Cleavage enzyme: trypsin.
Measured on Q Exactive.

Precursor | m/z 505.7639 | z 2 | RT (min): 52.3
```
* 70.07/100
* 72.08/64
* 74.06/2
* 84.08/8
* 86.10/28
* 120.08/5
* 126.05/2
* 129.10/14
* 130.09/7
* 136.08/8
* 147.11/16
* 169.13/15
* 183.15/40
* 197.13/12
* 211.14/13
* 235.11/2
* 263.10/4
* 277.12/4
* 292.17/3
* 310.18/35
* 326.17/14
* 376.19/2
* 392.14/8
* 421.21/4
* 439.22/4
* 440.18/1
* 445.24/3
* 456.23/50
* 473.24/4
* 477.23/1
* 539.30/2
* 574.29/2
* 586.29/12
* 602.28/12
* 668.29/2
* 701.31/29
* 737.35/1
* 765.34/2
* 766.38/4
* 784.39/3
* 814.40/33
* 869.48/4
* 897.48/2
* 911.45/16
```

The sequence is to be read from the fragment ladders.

For precursor m/z 505.7639 and charge 2+: neutral mass 1009.513 Da.

The y ladder begins at 19.018 (water plus a proton) and is read from the C-terminus:
y1 147.11: +128.09 = K
y2 310.18: +163.07 = Y
y3 439.22: +129.04 = E
y4 586.29: +147.07 = F
y5 701.31: +115.02 = D
y6 814.40: +113.09 = L/I
y7 911.45: +97.05 = P
The whole peptide (MH+) lies 99.07 above the last y ion, matching V

Matched to VPLDFEYK, 1009.512 Da calc. The masses do not tell L from I, so that choice is not read from the ladders.

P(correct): 99%
Annotated peaks: 70.07 (P immonium); 72.08 (V immonium); 84.08 (K-NH3 immonium); 86.10 (L/I immonium); 120.08 (F immonium); 129.10 (y1-H2O); 130.09 (y1-NH3); 136.08 (Y immonium); 147.11 (y1); 169.13 (a2); 183.15 (int PL-CO); 197.13 (b2); 211.14 (int PL); 235.11 (int DF-CO); 263.10 (int DF); 277.12 (int FE); 292.17 (y2-H2O); 310.18 (y2); 326.17 (int PLD); 376.19 (int LDF); 392.14 (int DFE); 421.21 (y3-H2O); 439.22 (y3); 440.18 (int FEY); 456.23 (y7^2); 473.24 (int PLDF); 586.29 (y4); 602.28 (int PLDFE); 701.31 (y5); 765.34 (int PLDFEY); 814.40 (y6); 911.45 (y7)